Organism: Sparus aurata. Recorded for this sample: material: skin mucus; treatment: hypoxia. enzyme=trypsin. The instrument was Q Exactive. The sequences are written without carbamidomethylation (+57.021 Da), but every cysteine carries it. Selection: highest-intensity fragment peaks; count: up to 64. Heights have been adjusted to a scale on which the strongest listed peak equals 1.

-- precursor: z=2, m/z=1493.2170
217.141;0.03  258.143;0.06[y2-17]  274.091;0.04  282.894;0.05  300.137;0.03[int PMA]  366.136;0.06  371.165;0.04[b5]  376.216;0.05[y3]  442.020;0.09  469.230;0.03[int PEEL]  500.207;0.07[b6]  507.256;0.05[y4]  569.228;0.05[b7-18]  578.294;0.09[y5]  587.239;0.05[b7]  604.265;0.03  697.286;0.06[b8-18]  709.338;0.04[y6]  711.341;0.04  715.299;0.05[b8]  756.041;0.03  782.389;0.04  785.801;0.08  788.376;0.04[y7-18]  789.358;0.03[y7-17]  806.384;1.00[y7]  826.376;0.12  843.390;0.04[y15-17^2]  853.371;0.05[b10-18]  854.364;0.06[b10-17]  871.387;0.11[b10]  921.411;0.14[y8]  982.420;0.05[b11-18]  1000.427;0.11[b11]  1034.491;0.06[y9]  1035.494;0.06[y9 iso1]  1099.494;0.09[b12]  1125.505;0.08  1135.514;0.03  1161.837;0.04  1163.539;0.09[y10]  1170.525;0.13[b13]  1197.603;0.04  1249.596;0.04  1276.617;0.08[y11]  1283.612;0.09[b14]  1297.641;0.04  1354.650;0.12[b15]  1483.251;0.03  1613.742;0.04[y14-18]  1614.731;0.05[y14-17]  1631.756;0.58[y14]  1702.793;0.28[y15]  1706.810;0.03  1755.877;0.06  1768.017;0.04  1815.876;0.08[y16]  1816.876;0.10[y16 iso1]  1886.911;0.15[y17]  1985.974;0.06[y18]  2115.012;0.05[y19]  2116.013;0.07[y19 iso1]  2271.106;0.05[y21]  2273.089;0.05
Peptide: AGGGQESQGVEVALAPEELELDPMAMTQK - 99%
Formula: C125H205N33O47S2; Monoisotopic mass: 2984.4107 Da; Matched intensity: 81%; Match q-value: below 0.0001; Measured neutral mass: 2984.419 Da